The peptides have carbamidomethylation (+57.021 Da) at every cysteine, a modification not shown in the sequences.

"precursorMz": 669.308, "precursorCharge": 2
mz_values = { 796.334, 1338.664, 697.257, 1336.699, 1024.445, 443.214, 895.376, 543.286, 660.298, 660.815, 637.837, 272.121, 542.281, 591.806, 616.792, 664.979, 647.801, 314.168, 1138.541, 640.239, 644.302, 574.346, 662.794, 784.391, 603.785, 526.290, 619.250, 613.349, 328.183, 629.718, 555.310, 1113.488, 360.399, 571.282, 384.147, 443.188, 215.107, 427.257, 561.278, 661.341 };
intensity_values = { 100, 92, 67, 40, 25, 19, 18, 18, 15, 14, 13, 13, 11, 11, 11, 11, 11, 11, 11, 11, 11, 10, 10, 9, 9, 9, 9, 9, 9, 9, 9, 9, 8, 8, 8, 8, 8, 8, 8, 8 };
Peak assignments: 640.239 y(5), 697.257 y(6) +G, 796.334 y(7) +V, 1024.445 y(9) +EV, 215.107 b(2) +DV, 314.168 b(3) +V, 443.214 b(4) +E, 542.281 b(5) +V, 660.298 prec-H2O^2+, 272.121 VGD internal, 427.257 VVEV internal
Top hit: DVVEVVGDMCSK
Confidence: 99%
PTMs: only the fixed ones; Elemental formula: C54H92N14O21S2; Cleavages seen: 6 of 11; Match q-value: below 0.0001; From protein: Biosynthetic arginine decarboxylase (speA, B2UM33); Taxon: Akkermansia muciniphila; Precursor neutral mass: 1336.601 Da; Stretches of unproven order: D1-V2, D8-K12

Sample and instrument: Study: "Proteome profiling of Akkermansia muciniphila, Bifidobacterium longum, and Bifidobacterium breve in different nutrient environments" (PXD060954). Sample organism: Akkermansia muciniphila ATCC BAA-835. Experimental condition: strain: ATCC BAA-835; treatment: monoculture; medium: BHI base medium; material: cell pellet; time: 24 h. The peptides result from digestion with trypsin. The measurements were made on timsTOF Pro.